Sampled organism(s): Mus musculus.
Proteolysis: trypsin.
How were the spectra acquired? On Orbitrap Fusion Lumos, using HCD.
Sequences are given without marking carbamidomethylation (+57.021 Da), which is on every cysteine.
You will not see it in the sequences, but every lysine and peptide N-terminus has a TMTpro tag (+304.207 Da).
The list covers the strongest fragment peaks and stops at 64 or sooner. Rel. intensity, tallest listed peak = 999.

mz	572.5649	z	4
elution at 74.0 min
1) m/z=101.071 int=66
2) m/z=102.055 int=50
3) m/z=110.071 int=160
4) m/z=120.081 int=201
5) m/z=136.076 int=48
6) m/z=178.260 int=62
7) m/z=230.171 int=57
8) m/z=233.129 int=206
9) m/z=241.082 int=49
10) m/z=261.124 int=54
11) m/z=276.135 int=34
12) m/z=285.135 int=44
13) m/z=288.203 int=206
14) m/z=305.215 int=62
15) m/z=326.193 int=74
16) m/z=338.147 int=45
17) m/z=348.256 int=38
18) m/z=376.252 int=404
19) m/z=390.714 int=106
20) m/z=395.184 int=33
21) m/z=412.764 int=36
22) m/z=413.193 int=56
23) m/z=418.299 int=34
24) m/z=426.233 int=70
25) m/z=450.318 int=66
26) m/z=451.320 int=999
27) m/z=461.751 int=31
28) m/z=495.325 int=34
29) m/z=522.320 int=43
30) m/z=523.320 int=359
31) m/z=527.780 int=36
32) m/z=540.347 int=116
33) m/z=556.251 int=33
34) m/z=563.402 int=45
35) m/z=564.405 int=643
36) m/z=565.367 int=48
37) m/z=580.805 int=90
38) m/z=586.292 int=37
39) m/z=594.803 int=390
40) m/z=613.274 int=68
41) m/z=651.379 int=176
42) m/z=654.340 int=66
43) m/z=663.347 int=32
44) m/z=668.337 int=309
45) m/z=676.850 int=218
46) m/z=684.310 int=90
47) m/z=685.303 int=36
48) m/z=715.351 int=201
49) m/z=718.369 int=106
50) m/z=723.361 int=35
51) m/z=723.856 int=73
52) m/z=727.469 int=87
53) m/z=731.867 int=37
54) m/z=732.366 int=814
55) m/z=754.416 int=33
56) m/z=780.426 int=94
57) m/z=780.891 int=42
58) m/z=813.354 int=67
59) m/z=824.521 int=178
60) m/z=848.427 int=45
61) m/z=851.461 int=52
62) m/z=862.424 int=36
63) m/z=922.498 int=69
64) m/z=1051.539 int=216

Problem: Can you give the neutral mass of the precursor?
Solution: In daltons, 2286.230, from (m/z − 1.00728) × 4.

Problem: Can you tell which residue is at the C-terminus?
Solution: Lysine [K].

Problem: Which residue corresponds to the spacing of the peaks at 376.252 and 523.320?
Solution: The gap equals 147.068 and corresponds to phenylalanine (F), which has a residue mass of 147.068.

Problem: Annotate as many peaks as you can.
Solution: {"101.071": "imm(Q)", "102.055": "imm(E)", "110.071": "imm(H)", "120.081": "imm(F)", "136.076": "imm(Y)", "233.129": "internal PY-CO", "261.124": "internal PY", "276.135": "internal FQ", "285.135": "internal HF", "305.215": "intact tag", "338.147": "internal AEH", "348.256": "a1", "376.252": "b1", "412.764": "y4^2+", "413.193": "internal HFQ", "451.320": "y1", "495.325": "a2", "523.320": "b2", "564.405": "y2", "586.292": "b8-NH3^2+", "594.803": "b8^2+", "651.379": "b3", "668.337": "b9^2+", "723.361": "b10-H2O^2+", "723.856": "b10-NH3^2+", "727.469": "y3", "732.366": "b10^2+", "754.416": "y10^2+", "780.426": "b4", "780.891": "b11^2+", "824.521": "y4", "851.461": "b5", "862.424": "b12^2+", "922.498": "b6", "1051.539": "b7"}

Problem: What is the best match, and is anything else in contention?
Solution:
- AFQEAAEHFQPYIK (confident)